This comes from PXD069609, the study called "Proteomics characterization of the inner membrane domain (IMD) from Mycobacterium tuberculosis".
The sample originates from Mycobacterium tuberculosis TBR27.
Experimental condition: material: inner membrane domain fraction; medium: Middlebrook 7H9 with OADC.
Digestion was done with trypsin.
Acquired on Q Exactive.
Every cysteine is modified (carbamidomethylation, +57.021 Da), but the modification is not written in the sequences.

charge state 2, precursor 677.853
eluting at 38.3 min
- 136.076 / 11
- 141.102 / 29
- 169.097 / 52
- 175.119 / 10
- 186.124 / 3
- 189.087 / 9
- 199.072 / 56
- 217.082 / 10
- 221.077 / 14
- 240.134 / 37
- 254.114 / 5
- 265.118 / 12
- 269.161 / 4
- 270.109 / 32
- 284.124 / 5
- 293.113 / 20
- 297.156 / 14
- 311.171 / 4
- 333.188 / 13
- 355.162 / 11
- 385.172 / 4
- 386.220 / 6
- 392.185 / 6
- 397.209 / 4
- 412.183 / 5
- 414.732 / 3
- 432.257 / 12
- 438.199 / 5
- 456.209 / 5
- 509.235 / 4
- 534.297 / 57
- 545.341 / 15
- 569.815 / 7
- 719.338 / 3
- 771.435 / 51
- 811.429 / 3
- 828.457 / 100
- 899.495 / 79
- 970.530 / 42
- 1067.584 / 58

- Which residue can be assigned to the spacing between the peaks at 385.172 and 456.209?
  The separation is 71.037, consistent with alanine (A) at residue mass 71.037.

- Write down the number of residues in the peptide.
  The peptide has 14 residues.

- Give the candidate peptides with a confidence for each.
  DTAPAAGPELVSAR (confidence 99%)

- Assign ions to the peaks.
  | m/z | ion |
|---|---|
| 141.102 | internal AP-CO |
| 169.097 | internal AP |
| 175.119 | y1 |
| 189.087 | a2 |
| 199.072 | b2-H2O |
| 217.082 | b2 |
| 240.134 | internal APA |
| 270.109 | b3-H2O |
| 284.124 | internal GPE |
| 297.156 | internal PAAG |
| 311.171 | internal APAA |
| 333.188 | y3 |
| 355.162 | internal AGPE |
| 385.172 | b4 |
| 386.220 | y7++ |
| 397.209 | internal GPEL |
| 414.732 | y8++ |
| 432.257 | y4 |
| 438.199 | b5-H2O |
| 456.209 | b5 |
| 509.235 | b6-H2O |
| 534.297 | y11++ |
| 545.341 | y5 |
| 569.815 | y12++ |
| 771.435 | y7 |
| 811.429 | y8-NH3 |
| 828.457 | y8 |
| 899.495 | y9 |
| 970.530 | y10 |
| 1067.584 | y11 |

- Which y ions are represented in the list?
  y1, y3, y4, y5, y7, y8, y9, y10, y11 and y12.

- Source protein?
  Uncharacterized protein Rv2047c (Rv2047c, P9WIH5), residues 517 to 530.